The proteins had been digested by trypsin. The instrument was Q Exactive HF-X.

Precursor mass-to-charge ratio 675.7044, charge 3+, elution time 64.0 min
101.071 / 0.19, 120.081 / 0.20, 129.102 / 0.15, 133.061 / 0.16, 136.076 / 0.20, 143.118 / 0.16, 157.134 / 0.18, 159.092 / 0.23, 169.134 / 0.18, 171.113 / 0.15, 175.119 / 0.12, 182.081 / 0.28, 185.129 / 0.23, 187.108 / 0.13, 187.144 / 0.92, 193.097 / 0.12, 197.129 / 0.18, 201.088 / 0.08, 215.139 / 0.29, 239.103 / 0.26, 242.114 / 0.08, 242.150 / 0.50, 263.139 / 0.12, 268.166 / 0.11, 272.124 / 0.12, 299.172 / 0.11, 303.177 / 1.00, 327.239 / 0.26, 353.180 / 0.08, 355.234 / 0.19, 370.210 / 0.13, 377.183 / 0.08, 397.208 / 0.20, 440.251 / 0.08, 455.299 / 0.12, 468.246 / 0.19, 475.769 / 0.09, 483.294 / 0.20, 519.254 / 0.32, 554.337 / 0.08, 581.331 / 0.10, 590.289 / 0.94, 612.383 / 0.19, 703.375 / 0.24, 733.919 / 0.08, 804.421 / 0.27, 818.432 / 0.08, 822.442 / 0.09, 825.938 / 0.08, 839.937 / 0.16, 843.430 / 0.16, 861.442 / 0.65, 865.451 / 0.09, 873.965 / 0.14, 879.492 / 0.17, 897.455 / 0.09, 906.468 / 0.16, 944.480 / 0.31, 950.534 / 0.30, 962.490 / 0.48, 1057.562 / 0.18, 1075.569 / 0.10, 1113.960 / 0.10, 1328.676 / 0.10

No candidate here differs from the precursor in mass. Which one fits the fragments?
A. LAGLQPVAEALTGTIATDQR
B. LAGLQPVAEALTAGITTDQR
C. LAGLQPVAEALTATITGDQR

A = LAGLQPVAEALTGTIATDQR. Per candidate, the matched b and y ions number 15 for A, 12 for B and 11 for C.

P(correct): 0.99
Interpreted peaks:
mz,ion
101.071,immonium Q
143.118,internal-GL-CO
157.134,a2
169.134,internal-PV-CO
171.113,internal-GL
175.119,y1
185.129,b2
187.144,internal-LT-CO
197.129,internal-PV
201.088,internal-AE
215.139,internal-LT
242.150,b3
268.166,internal-PVA
272.124,internal-AEA
299.172,internal-GLQ
303.177,y2
327.239,a4
355.234,b4
370.210,internal-AGLQ
397.208,internal-PVAE
455.299,a5
468.246,internal-PVAEA
483.294,b5
519.254,y4
581.331,internal-PVAEAL
590.289,y5
703.375,y6
804.421,y7
843.430,y8-H2O
861.442,y8
879.492,b9
944.480,y9-H2O
950.534,b10
962.490,y9
1057.562,y10-H2O
1075.569,y10
1328.676,y13-H2O